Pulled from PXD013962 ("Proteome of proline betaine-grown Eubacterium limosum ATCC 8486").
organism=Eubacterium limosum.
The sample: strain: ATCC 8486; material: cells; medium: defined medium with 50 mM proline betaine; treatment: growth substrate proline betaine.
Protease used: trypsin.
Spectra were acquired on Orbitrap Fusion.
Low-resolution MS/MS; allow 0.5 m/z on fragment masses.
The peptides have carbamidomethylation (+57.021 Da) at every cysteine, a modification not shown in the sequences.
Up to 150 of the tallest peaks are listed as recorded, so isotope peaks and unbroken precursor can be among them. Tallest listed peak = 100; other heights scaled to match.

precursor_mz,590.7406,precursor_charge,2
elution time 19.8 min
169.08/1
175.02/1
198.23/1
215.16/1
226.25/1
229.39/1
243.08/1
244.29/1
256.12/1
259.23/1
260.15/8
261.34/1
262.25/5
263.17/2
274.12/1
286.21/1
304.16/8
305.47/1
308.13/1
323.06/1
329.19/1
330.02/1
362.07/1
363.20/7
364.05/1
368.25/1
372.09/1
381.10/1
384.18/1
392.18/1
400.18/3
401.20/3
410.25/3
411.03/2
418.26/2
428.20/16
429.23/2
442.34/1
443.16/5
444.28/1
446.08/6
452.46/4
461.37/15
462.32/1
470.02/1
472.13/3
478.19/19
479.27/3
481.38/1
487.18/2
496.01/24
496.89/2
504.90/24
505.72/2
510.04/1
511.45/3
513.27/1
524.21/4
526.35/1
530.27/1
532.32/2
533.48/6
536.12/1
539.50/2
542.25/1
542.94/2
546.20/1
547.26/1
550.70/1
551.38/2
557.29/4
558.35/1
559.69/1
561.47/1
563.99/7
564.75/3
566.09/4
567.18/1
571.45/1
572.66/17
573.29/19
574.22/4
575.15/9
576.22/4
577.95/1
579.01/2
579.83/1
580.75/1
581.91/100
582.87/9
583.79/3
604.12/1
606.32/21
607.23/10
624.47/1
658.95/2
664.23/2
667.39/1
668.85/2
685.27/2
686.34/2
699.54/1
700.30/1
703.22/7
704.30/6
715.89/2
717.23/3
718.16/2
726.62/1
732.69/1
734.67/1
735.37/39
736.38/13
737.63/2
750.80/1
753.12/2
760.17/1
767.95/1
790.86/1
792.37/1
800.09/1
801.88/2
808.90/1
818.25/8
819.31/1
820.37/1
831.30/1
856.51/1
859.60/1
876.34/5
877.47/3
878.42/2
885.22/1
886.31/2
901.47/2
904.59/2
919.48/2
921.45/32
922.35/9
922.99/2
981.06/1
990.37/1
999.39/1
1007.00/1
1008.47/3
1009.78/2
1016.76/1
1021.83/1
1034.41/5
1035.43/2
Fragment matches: y2 at 262.25; y3 at 363.20; y4 at 478.19; y5 at 606.32; y6 at 735.37; y7 at 921.45; y7²⁺ at 461.37; y8 at 1008.47; y8²⁺ at 504.90; b3 at 260.15; b4 at 446.08; b5 at 575.15; b6 at 703.22; b7 at 818.25; b9 at 1034.41; y6-H2O at 717.23; b4-H2O at 428.20; b5-H2O at 557.29; b6-H2O at 685.27; b8-H2O at 901.47; a4 at 418.26; prec-H2O²⁺ at 581.91; y3 M+1 at 364.05; b4-H2O M+1 at 429.23; y4 M+1 at 479.27; b5-H2O M+1 at 558.35; b5 M+1 at 576.22; y5 M+1 at 607.23; y6-H2O M+1 at 718.16; y6 M+1 at 736.38; b7 M+1 at 819.31; y7 M+1 at 922.35; b9 M+1 at 1035.43
Leading candidate: DGSWEQDTDK
ID confidence: near certain, 99%
Molecular formula: C48H69N13O22; Calculated monoisotopic mass: 1179.4680 Da; Error: -1.2 ppm; Matched intensity: 60%; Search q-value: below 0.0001; Precursor neutral mass: 1179.467 Da